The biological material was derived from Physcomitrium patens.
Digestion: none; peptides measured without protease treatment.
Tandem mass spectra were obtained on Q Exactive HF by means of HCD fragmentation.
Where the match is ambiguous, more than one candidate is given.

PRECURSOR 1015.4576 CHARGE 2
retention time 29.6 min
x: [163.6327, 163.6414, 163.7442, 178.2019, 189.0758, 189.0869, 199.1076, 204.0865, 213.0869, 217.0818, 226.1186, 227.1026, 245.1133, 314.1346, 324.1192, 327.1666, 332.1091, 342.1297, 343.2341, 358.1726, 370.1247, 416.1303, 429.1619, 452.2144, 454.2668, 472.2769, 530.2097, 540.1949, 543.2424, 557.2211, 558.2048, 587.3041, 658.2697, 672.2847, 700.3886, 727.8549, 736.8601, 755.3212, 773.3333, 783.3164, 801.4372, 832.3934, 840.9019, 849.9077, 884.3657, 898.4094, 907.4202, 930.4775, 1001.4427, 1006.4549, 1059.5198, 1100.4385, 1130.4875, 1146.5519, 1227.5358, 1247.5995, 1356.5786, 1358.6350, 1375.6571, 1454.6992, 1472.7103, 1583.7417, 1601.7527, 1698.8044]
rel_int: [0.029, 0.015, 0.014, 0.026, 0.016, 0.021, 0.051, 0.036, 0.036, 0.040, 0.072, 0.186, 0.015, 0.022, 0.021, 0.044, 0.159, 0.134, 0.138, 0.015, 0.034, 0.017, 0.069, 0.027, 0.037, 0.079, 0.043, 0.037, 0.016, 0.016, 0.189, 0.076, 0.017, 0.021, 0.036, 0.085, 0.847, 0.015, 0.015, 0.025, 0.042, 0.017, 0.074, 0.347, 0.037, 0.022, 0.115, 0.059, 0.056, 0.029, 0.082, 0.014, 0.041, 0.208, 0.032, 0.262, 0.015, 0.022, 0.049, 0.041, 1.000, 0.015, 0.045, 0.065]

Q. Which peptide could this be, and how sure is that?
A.
1. SEDPEPQTSEETIDEPVK (0.99)

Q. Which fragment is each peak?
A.
343.2341  y3 +PVK
472.2769  y4 +E
587.3041  y5 +D
700.3886  y6 +I
801.4372  y7 +T
930.4775  y8 +E
1059.5198  y9 +E
1146.5519  y10 +S
1247.5995  y11 +T
1375.6571  y12 +Q
1472.7103  y13 +P
736.8601  y13²⁺
1601.7527  y14 +E
1698.8044  y15 +P
849.9077  y15²⁺
907.4202  y16²⁺ +D
217.0818  b2 +SE
332.1091  b3 +D
429.1619  b4 +P
558.2048  b5 +E
783.3164  b7 +PQ
884.3657  b8 +T
1100.4385  b10 +SE
454.2668  y4-H2O
1358.6350  y12-NH3
1454.6992  y13-H2O
727.8549  y13-H2O²⁺
1583.7417  y14-H2O
840.9019  y15-H2O²⁺
898.4094  y16-H2O²⁺
540.1949  b5-H2O
189.0869  a2
530.2097  a5
755.3212  a7
1006.4549  precursor-H2O²⁺
199.1076  int(PE-CO)
213.0869  int(DP)
226.1186  int(PQ)
227.1026  int(PE)
324.1192  int(EDP-H2O)
327.1666  int(PQT)
342.1297  int(EDP)
452.2144  int(PEPQ)
543.2424  int(PQTSE)
672.2847  int(PQTSEE)

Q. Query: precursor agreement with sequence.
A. Theoretical m/z 1015.4578; mass error -0.2 ppm.

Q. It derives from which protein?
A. Translocon-associated protein subunit alpha (LOC112293184, A9TAL2), residues 33 to 50.